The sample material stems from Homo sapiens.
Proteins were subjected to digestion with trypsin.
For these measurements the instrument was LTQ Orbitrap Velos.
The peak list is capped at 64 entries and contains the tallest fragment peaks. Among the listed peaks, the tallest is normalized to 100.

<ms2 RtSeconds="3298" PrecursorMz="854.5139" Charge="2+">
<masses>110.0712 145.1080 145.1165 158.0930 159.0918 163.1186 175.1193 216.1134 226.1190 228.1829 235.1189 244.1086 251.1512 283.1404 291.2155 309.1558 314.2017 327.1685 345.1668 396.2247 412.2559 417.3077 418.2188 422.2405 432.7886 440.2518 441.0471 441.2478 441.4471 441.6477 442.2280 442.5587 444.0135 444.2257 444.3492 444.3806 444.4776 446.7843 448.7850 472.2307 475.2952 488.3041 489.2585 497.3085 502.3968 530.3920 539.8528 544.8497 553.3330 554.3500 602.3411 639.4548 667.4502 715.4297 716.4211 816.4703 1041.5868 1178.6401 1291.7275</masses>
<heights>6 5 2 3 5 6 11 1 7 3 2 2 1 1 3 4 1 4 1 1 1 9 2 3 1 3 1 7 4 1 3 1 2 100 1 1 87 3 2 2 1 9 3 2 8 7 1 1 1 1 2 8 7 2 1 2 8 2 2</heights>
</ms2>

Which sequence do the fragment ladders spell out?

The precursor, m/z 854.5139 with charge state 2+, has neutral mass 1707.013 Da.

The y ions, taken from the C-terminus, build up from water plus a proton (19.018):
y1 175.1193: +156.1015 = R
y3 418.2188: +243.0995 = a gap, perhaps D + Q, or E + N, or G + W
y4 489.2585: +71.0397 = A
y5 602.3411: +113.0826 = L/I
y6 715.4297: +113.0886 = L/I
y7 816.4703: +101.0406 = T
y9 1041.5868: +225.1165 = a gap, perhaps P + Q
y10 1178.6401: +137.0533 = H
y11 1291.7275: +113.0874 = L/I
From the final y ion to the whole peptide (MH+): 416.29 = K(+144.10) with the terminal +144.10

b ladder from the N-terminus, baseline proton = 1.007:
b1 417.3077: +416.3004 = K(+144.10) with the terminal +144.10
b2 530.3920: +113.0843 = L/I
b3 667.4502: +137.0582 = H

Partial sequence: [iTRAQ4plex]-K[iTRAQ4plex]LH[gap 225.1165]TLLA[gap 243.0995]R. L is written for L/I.

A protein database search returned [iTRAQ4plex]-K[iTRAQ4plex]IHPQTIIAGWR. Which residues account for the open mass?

Gap 225.1165 -> PQ (225.111)
Gap 243.0995 -> GW (243.101)
The peptide's calculated mass is 1707.019 Da.

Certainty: confident, 99%
Peak identities:
- 110.0712: imm. H
- 145.1080: tag ion
- 158.0930: y1-NH3
- 159.0918: imm. W
- 175.1193: y1
- 309.1558: int(PQT-H2O)
- 327.1685: int(PQT)
- 417.3077: b1
- 418.2188: y3
- 440.2518: int(PQTI)
- 472.2307: y4-NH3
- 488.3041: b6-H2O(2+)
- 489.2585: y4
- 497.3085: b6(2+)
- 502.3968: a2
- 530.3920: b2
- 544.8497: b7-H2O(2+)
- 553.3330: int(PQTII)
- 602.3411: y5
- 639.4548: a3
- 667.4502: b3
- 715.4297: y6
- 716.4211: y6 isotope
- 816.4703: y7
- 1041.5868: y9
- 1178.6401: y10
- 1291.7275: y11